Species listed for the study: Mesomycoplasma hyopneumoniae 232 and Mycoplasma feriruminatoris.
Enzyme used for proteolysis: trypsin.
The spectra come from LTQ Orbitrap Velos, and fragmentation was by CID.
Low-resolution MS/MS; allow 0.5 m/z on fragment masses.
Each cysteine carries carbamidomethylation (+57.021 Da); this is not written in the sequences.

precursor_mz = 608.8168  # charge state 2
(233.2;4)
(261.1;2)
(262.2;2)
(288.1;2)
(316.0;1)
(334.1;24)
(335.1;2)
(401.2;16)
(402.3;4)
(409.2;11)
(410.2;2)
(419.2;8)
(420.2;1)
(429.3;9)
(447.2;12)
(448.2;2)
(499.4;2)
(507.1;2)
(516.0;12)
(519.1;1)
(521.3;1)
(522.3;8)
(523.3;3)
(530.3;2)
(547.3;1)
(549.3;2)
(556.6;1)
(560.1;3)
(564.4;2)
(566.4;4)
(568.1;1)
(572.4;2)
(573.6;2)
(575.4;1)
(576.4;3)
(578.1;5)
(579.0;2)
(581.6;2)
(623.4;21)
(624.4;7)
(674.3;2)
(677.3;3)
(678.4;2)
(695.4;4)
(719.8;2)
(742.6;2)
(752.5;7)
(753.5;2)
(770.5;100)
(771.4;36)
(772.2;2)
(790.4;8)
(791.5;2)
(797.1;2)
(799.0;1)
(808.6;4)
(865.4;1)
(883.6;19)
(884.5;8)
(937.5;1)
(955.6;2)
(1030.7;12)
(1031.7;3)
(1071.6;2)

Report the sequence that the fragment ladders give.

The precursor ion at m/z 608.8168 carries charge 2+, so its neutral mass is 1215.619 Da.

y series (read from the C-terminus; start 19.018, water plus a proton):
y2 262.2: +243.2 = a gap (could be D + K/Q, or E + N, or G + W, or R + S, in either order)
y3 409.2: +147.0 = F
y4 522.3: +113.1 = L/I
y5 623.4: +101.1 = T
y6 770.5: +147.1 = F
y7 883.6: +113.1 = L/I
y8 1030.7: +147.1 = F
Delta (MH+ - last y): 185.9 = a gap (could be W, or A + D, or E + G, or S + V, in either order)

The b ions, taken from the N-terminus, build up from a proton (1.007):
b? 334.1: +333.1 = a gap (could be F + W, or M(+15.99) + W, in either order)
b? 447.2: +113.1 = L/I
b? 695.4: +248.2 = a gap (could be F + T, or M(+15.99) + T, in either order)
b? 808.6: +113.2 = L/I
End of the b ladder to MH+ - H2O: 390.0 = an open gap

From these steps alone: <gap 185.9>FLFTLF<gap 243.2>. L is written for L/I.

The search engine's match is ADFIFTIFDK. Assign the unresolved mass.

Gap 185.9 -> AD (186.064)
Gap 243.2 -> DK (243.122)
Its calculated mass is 1215.618 Da, and the precursor gives 1215.619.

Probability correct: 99%
Fragment ions: 770.5: y6, 771.4: y6 13C, 334.1: b3, 623.4: y5, 883.6: y7, 516.0: y8++, 1030.7: y8, 447.2: b4, 409.2: y3, 429.3: b4-H2O, 522.3: y4, 790.4: b7-H2O, 884.5: y7 13C, 419.2: a4, 752.5: y6-H2O, 624.4: y5 13C, 695.4: b6, 566.4: a5, 808.6: b7, 523.3: y4 13C, 576.4: b5-H2O, 1031.7: y8 13C, 677.3: b6-H2O, 573.6: y9++, 791.5: b7-H2O 13C, 262.2: y2, 448.2: b4 13C, 678.4: b6-H2O 13C, 410.2: y3 13C, 753.5: y6-H2O 13C